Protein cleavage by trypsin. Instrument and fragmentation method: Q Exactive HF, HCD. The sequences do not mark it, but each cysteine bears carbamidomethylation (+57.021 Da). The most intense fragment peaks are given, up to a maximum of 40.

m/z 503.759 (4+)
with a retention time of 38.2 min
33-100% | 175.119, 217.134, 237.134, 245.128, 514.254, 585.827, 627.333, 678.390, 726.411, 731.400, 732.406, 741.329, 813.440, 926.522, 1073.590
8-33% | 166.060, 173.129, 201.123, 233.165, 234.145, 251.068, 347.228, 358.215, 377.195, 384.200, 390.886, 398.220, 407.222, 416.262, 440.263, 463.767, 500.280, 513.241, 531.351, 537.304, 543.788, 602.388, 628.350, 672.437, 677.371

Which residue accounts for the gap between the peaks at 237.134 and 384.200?
The match is phenylalanine (F): gap 147.066, residue mass 147.068.

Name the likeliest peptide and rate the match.
VHFENNTPFLSVLHMAR (prob. 0.99)

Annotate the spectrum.
y1 175.12
y3 377.20
y4 514.25
y5 627.33
y6 726.41
y7 813.44
y7++ 407.22
y8 926.52
y8++ 463.77
y9 1073.59
y9++ 537.30
y10++ 585.83
y10+++ 390.89
b2 237.13
b3 384.20
b4 513.24
b6 741.33
y7-H2O++ 398.22
LS-CO internal 173.13
LS internal 201.12
PF-CO internal 217.13
PF internal 245.13

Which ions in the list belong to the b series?
b2, b3, b4 and b6.

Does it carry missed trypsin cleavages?
Missed cleavages: none.

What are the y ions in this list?
y1, y3, y4, y5, y6, y7, y8, y9 and y10.

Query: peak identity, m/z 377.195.
At m/z 377.195: y3, corresponding to the last 3 residues (MAR), charge 1+.